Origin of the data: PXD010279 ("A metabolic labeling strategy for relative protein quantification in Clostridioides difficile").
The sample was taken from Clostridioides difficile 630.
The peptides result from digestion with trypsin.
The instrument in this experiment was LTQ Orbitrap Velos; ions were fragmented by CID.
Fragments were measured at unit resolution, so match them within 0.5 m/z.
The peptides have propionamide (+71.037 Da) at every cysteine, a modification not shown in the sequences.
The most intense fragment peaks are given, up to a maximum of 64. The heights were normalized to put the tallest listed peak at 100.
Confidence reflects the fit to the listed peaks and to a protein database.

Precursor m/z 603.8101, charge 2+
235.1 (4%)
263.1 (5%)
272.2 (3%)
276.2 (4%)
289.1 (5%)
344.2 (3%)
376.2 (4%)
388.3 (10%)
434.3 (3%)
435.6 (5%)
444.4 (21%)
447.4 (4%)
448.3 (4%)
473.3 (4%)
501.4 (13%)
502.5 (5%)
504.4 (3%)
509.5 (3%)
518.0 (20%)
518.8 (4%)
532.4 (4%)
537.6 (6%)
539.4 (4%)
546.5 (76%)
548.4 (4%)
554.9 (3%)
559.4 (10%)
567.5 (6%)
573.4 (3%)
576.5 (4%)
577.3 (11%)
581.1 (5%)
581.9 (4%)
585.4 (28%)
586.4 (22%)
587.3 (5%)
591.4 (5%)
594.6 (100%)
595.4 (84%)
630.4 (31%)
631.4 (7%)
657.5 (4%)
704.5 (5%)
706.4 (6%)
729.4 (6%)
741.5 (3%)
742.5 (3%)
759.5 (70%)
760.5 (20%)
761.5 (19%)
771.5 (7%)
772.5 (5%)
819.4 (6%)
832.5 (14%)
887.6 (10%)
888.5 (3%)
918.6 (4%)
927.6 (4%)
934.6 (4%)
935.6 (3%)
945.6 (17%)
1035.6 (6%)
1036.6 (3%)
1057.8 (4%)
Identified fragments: 272.2: y2-NH3, 388.3: y3, 444.4: y7++, 448.3: b4, 501.4: y4, 502.5: y4 isotope, 518.0: y8++, 546.5: y9++, 559.4: b5-H2O, 577.3: b5, 594.6: precursor-H2O++, 630.4: y5, 631.4: y5 isotope, 706.4: b6, 741.5: y6-H2O, 742.5: y6-NH3, 759.5: y6, 760.5: y6 isotope, 819.4: b7, 887.6: y7, 888.5: y7 isotope, 918.6: b8
Sequence: N(deam)GFKEEIVNR
P(correct): 95%
Modified residues: deamidation on N1
Mass error: +1.3 ppm
Bond coverage: 8 of 9
Protein match: Protein translocase subunit SecA 1 (secA1, Q18CN0)
Location: 509-518
Species: Clostridioides difficile
Measured neutral mass: 1205.606 Da
Order not fixed by the main ion series: N9-R10